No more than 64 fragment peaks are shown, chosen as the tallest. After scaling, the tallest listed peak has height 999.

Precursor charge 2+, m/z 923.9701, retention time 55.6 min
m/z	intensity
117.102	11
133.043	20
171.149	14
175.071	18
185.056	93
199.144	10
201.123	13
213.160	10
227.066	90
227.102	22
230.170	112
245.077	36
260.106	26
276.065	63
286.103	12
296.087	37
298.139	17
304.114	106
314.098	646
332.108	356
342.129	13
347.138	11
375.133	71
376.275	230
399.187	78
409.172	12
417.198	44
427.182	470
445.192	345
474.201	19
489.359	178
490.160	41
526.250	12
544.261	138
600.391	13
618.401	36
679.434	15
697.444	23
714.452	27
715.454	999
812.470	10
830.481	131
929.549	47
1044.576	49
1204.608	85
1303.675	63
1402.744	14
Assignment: (ac)-SDSLVVC(cam)DVDPELK(tmt) - 99%
PTMs: acetylation on the N-terminus, carbamidomethylation on C7 and a TMT 6/10/11-plex tag on K14
Elemental formula: C76[13C]4H132N17[15N]O29S
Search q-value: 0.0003
Source protein: Glia maturation factor gamma (Gmfg, Q80T18)
Protein's organism: Rattus norvegicus
Matched peaks: 376.275 -> y1, 489.359 -> y2, 618.401 -> y3, 715.454 -> y4, 830.481 -> y5, 929.549 -> y6, 1044.576 -> y7, 1204.608 -> y8, 1303.675 -> y9, 1402.744 -> y10, 245.077 -> b2, 332.108 -> b3, 445.192 -> b4, 544.261 -> b5, 600.391 -> y3-H2O, 697.444 -> y4-H2O, 812.470 -> y5-H2O, 227.066 -> b2-H2O, 314.098 -> b3-H2O, 427.182 -> b4-H2O, 526.250 -> b5-H2O, 304.114 -> a3, 417.198 -> a4, 171.149 -> int(VV-CO), 199.144 -> int(VV), 201.123 -> int(SL), 213.160 -> int(LV), 227.102 -> int(PE), 260.106 -> int(VC(cam)), 276.065 -> int(C(cam)D), 342.129 -> int(DPE), 375.133 -> int(VC(cam)D), 474.201 -> int(VVC(cam)D), 490.160 -> int(C(cam)DVD), 133.043 -> imm(C(cam)), 230.170 -> intact tag

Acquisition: The sample is from Rattus norvegicus. The peptides result from digestion with trypsin. Fragmentation: HCD; instrument: Q Exactive.